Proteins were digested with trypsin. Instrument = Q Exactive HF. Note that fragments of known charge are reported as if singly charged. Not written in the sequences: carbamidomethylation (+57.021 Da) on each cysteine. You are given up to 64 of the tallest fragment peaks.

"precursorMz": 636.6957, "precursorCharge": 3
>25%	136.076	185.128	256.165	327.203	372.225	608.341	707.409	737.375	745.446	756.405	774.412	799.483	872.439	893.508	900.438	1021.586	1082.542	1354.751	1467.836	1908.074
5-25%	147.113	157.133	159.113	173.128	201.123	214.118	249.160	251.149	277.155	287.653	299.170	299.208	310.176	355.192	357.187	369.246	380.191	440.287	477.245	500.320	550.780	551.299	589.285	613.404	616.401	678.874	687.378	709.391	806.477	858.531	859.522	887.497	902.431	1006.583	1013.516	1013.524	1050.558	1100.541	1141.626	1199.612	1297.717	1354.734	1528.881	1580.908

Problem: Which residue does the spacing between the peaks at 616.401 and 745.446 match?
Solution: Subtraction gives 129.045, which matches the residue mass of glutamate (E) (129.043).

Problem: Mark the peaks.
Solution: 147.113 (y1 +K), 616.401 (y5), 745.446 (y6 +E), 858.531 (y7 +L), 1021.586 (y8 +Y), 1528.881 (y13), 251.149 (b2 +HL), 380.191 (b3 +E), 477.245 (b4 +P), 287.653 (b5(2+) +P), 687.378 (b6 +L), 774.412 (b7 +S), 887.497 (b8 +I), 1050.558 (b9 +Y), 756.405 (b7-H2O), 1908.074 (precursor), 136.076 (Y immonium)

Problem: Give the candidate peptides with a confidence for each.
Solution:
1. HLEPPLSIYLELDKLK - fairly high

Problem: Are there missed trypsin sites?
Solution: 1, located after K14.